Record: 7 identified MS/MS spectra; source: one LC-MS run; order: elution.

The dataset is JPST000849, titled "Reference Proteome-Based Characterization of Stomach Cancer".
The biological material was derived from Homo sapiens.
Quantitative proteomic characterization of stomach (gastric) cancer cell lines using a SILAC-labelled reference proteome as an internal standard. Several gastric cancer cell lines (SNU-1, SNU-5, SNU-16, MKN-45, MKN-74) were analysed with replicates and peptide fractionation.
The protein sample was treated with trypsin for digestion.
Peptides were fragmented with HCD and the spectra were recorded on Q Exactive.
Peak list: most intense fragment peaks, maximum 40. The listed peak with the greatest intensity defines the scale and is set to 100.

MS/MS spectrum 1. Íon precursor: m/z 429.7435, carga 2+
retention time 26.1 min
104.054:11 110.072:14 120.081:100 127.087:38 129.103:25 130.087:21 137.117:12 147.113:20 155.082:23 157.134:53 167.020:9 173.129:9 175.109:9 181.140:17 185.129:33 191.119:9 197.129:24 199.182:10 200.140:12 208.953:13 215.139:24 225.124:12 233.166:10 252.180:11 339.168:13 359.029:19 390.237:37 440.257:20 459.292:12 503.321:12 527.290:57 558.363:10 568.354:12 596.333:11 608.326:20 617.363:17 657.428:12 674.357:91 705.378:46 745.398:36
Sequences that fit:
  LAFSSTAR[Label:13C(6)], 99%
Explained intensity: 44%
From protein: Mitochondrial-processing peptidase subunit alpha (PMPCA, Q10713)
Matched peaks: 120.081 [imm(F)], 157.134 [a2], 181.140 [y1], 185.129 [b2], 252.180 [y2], 440.257 [y4], 527.290 [y5], 674.357 [y6], 745.398 [y7]

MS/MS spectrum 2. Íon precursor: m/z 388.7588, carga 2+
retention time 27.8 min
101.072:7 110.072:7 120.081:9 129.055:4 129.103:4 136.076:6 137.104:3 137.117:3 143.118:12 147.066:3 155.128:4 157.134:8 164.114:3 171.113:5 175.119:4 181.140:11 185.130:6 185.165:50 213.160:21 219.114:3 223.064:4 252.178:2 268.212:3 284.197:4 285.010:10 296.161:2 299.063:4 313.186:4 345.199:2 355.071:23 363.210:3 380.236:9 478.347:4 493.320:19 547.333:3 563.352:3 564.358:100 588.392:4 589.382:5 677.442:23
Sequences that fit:
  VLALQAR[Label:13C(6)], 99%
Explained intensity: 68%
From protein: SRSF protein kinase 1 (SRPK1, Q96SB4)
Matched peaks: 101.072 [imm(Q)], 157.134 [internal LA-CO], 164.114 [y1-NH3], 181.140 [y1], 185.130 [internal LA], 185.165 [a2], 213.160 [b2], 252.178 [y2], 284.197 [b3], 313.186 [internal ALQ], 363.210 [y3-NH3], 380.236 [y3], 493.320 [y4], 547.333 [y5-NH3], 564.358 [y5], 677.442 [y6]

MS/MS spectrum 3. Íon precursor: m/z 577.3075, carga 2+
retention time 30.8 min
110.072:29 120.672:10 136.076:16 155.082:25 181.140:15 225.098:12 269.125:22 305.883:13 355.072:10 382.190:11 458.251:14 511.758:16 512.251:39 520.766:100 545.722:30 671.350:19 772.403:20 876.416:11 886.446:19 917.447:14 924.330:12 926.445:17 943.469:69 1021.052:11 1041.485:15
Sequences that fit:
  LPGNTNVNYR[Label:13C(6)], 99%
Explained intensity: 69%
From protein: Nucleosome-remodeling factor subunit BPTF (BPTF, Q12830)
Matched peaks: 136.076 [imm(Y)], 155.082 [internal PG], 181.140 [y1], 269.125 [internal PGN], 458.251 [y3], 511.758 [y9-H2O²⁺], 512.251 [y9-NH3²⁺], 520.766 [y9²⁺], 671.350 [y5], 772.403 [y6], 886.446 [y7], 926.445 [y8-NH3], 943.469 [y8]

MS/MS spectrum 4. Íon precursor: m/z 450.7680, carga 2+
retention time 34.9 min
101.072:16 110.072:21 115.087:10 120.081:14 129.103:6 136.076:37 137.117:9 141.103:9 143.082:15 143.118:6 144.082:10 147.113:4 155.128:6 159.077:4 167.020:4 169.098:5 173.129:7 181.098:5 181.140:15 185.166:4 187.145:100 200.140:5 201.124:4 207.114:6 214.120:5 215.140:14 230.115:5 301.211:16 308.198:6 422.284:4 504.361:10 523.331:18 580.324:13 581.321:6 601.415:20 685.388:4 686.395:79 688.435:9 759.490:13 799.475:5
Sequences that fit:
  TLYTQIR[Label:13C(6)], 99%
Explained intensity: 54%
From protein: COP9 signalosome complex subunit 1 (GPS1, Q13098)
Matched peaks: 101.072 [imm(Q)], 136.076 [imm(Y)], 181.140 [y1], 187.145 [a2], 215.140 [b2], 230.115 [internal TQ], 422.284 [y3], 523.331 [y4], 686.395 [y5], 799.475 [y6]

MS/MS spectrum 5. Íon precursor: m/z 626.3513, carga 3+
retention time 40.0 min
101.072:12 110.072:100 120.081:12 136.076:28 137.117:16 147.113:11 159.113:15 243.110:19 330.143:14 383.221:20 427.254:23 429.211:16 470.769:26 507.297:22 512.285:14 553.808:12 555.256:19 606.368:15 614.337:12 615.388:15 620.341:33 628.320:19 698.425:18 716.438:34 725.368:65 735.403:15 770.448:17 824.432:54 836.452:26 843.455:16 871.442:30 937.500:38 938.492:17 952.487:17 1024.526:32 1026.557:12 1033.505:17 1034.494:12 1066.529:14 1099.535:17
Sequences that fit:
  R[Label:13C(6)]PELLTHSTTEVTQPR[Label:13C(6)], 99%
Explained intensity: 46%
From protein: General transcription factor II-I (GTF2I, P78347)
Matched peaks: 101.072 [imm(Q)], 110.072 [imm(H)], 427.254 [b7²⁺], 470.769 [b8²⁺], 507.297 [y4], 512.285 [b9-H2O²⁺], 606.368 [y5], 615.388 [b5], 620.341 [precursor-H2O³⁺], 698.425 [b6-H2O], 716.438 [b6], 735.403 [y6], 836.452 [y7], 937.500 [y8], 1024.526 [y9]

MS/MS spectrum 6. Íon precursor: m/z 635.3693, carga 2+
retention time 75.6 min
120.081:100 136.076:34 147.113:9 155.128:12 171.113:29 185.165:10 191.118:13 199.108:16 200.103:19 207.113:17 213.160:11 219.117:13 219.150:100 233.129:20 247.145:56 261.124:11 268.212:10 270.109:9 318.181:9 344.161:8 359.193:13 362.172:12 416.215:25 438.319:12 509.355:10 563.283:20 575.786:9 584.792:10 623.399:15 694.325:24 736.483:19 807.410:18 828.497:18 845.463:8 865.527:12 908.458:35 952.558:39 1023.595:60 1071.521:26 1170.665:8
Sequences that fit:
  VFASELNAGIIK[Label:13C(6)15N(2)], 99%
Explained intensity: 55%
From protein: Leucine--tRNA ligase, cytoplasmic (LARS1, Q9P2J5)
Matched peaks: 120.081 [imm(F)], 155.128 [y1], 171.113 [internal GI], 219.150 [a2], 247.145 [b2], 268.212 [y2], 318.181 [b3], 438.319 [y4], 509.355 [y5], 623.399 [y6], 736.483 [y7], 865.527 [y8], 952.558 [y9], 1023.595 [y10], 1170.665 [y11]

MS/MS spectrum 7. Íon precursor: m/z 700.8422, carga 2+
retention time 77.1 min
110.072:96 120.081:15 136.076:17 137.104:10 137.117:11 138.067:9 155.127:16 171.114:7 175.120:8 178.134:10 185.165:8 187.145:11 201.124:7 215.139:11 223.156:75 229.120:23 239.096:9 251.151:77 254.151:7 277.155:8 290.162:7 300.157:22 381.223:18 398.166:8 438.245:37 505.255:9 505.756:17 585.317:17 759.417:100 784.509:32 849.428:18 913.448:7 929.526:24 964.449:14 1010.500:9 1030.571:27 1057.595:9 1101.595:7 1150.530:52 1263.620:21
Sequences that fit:
  HLWDYTFGPEK[Label:13C(6)15N(2)], 99%
Explained intensity: 54%
From protein: Actin-related protein 2 (ACTR2, P61160)
Matched peaks: 110.072 [imm(H)], 120.081 [imm(F)], 136.076 [imm(Y)], 137.117 [y1-H2O], 155.127 [y1], 223.156 [a2], 251.151 [b2], 381.223 [y3], 438.245 [y4], 585.317 [y5], 849.428 [y7], 964.449 [y8], 1150.530 [y9], 1263.620 [y10]